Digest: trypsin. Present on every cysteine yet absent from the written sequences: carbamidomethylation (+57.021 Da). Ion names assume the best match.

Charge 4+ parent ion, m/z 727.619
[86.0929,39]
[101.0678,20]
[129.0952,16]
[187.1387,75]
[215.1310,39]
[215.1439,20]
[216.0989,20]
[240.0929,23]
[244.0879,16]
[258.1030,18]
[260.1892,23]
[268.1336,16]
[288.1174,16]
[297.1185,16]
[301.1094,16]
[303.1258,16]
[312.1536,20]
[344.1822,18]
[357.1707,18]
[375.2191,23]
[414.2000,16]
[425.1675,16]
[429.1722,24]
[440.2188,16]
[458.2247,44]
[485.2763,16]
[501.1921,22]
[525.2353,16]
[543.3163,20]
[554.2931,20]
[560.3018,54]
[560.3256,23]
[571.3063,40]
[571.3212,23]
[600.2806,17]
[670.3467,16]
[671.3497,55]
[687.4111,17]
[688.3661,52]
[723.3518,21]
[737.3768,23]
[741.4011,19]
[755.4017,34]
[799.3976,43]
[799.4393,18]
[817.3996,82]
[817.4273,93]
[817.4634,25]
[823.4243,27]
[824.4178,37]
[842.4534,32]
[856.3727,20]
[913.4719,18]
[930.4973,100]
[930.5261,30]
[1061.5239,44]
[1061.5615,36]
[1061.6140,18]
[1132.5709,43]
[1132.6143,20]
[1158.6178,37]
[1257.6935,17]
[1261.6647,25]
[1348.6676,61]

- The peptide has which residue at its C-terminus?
  The residue is lysine (K).

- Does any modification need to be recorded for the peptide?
  No modification to report.

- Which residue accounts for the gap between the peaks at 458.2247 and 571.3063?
  The residue matching the gap of 113.0816 is leucine or isoleucine (L/I), residue mass 113.0841.

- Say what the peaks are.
  a2: 187.1387
b2: 215.1439
int(SQ): 216.0989
y2: 260.1892
int(SEA): 288.1174
int(GQD): 301.1094
int(SSQ): 303.1258
b3: 344.1822
y3: 375.2191
int(GQDI): 414.2000
int(QGQD): 429.1722
b4-H2O: 440.2188
b4: 458.2247
y4-H2O: 485.2763
a5: 543.3163
b5-NH3: 554.2931
y5: 560.3018
b5: 571.3063
y6-H2O: 670.3467
y6-NH3: 671.3497
y6: 688.3661
p-NH3(4+): 723.3518
b7-H2O: 755.4017
y7-H2O: 799.3976
y7: 817.3996
b8-H2O: 842.4534
y8-NH3: 913.4719
y8: 930.4973
y9: 1061.5239
y10: 1132.5709
b11: 1158.6178
b12: 1257.6935
y12: 1348.6676

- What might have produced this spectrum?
  TIENITTSIQGVSSQSEAMIEQGQDIK, probability 0.99